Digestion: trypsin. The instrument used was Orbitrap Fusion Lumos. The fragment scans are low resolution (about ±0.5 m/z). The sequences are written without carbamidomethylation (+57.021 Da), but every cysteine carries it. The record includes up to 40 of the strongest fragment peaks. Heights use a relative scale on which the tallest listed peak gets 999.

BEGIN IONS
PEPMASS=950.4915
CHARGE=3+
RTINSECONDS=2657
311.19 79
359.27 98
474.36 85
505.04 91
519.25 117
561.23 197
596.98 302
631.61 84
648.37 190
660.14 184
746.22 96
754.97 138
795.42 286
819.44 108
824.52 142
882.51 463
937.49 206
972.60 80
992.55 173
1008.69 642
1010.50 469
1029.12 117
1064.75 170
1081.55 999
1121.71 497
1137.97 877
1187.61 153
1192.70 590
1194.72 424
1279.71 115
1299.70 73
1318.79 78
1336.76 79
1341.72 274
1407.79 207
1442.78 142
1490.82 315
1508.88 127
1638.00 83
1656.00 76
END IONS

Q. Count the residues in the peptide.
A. A total of 28 residues.

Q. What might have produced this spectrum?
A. (pyro)-QPPVNPHALALASGATFIAQSFSSDALR
P(correct): 99%

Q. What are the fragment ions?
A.
m/z 359.27: y_3+
m/z 474.36: y_4+
m/z 505.04: b_10++
m/z 519.25: b_5+
m/z 561.23: y_5+ or b_11++
m/z 596.98: b_12++
m/z 648.37: y_6+
m/z 660.14: b_14-H2O++
m/z 754.97: b_16++
m/z 795.42: y_7+
m/z 819.44: b_17-H2O++
m/z 824.52: b_8+
m/z 882.51: y_8+
m/z 937.49: b_9+
m/z 992.55: y_9-H2O+
m/z 1008.69: b_10+
m/z 1010.50: y_9+
m/z 1081.55: y_10+
m/z 1121.71: b_11+
m/z 1192.70: b_12+
m/z 1194.72: y_11+
m/z 1279.71: b_13+
m/z 1318.79: b_14-H2O+
m/z 1336.76: b_14+
m/z 1341.72: y_12+
m/z 1407.79: b_15+
m/z 1442.78: y_13+
m/z 1490.82: b_16-H2O+
m/z 1508.88: b_16+
m/z 1656.00: b_17+

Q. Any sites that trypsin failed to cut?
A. Zero missed sites.